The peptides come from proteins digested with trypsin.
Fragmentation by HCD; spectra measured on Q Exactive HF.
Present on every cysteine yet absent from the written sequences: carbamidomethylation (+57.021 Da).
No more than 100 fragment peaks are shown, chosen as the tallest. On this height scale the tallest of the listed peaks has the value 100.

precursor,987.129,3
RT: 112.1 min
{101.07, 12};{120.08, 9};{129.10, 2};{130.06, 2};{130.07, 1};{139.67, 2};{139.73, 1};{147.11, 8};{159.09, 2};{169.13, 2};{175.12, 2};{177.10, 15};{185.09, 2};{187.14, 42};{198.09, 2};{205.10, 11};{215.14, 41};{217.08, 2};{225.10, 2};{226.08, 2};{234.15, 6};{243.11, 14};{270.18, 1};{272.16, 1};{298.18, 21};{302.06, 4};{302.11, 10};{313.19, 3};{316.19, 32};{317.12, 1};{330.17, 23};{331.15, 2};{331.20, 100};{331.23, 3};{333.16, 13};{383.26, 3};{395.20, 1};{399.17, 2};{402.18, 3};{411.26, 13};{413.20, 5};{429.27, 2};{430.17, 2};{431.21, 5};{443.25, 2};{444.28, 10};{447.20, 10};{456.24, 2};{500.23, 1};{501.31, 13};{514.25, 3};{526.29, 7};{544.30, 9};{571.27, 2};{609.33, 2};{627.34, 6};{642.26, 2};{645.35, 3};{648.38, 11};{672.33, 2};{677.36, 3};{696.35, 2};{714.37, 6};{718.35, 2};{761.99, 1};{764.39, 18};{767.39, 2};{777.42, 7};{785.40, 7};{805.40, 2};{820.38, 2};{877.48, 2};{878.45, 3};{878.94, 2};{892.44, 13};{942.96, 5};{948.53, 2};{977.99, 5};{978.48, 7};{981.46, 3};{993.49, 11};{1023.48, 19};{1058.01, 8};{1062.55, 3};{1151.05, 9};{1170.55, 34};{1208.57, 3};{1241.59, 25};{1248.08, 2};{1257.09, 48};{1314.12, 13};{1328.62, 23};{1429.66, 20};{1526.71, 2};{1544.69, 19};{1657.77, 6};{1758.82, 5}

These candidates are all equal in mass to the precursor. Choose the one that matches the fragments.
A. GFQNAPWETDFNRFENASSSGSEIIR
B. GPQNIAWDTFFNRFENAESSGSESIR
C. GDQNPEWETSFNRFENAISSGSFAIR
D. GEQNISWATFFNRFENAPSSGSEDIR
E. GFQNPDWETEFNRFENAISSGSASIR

The answer is GFQNPDWETEFNRFENAISSGSASIR, option E. In terms of matched b and y ions, the counts are 6 for A, 2 for B, 1 for C, 1 for D and 17 for E.

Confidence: 99%
Peak annotations: 101.07 = immonium Q, 120.08 = immonium F, 159.09 = immonium W, 175.12 = y1, 177.10 = a2, 205.10 = b2, 333.16 = b3, 430.17 = b4-NH3, 447.20 = b4, 642.26 = b6-NH3, 677.36 = y7, 764.39 = y8, 877.48 = y9, 878.45 = y16++, 942.96 = y17++, 948.53 = y10, 981.46 = prec-NH3+++, 993.49 = y18++, 1058.01 = y19++, 1062.55 = y11, 1151.05 = y20++, 1208.57 = y21++, 1248.08 = y22-H2O++, 1257.09 = y22++, 1314.12 = y23++
Probable second peptide in the scan: TLTLDTSAFMDEFGLPSK, 2+, precursor 986.98. Ions: 147.11 = y1, 215.14 = b2, 234.15 = y2, 316.19 = b3, 331.20 = y3, 429.27 = b4, 444.28 = y4, 501.31 = y5, 544.30 = b5, 645.35 = b6, 648.38 = y6, 777.42 = y7, 892.44 = y8, 1023.48 = y9, 1170.55 = y10, 1241.59 = y11, 1328.62 = y12, 1429.66 = y13, 1544.69 = y14, 1758.82 = y16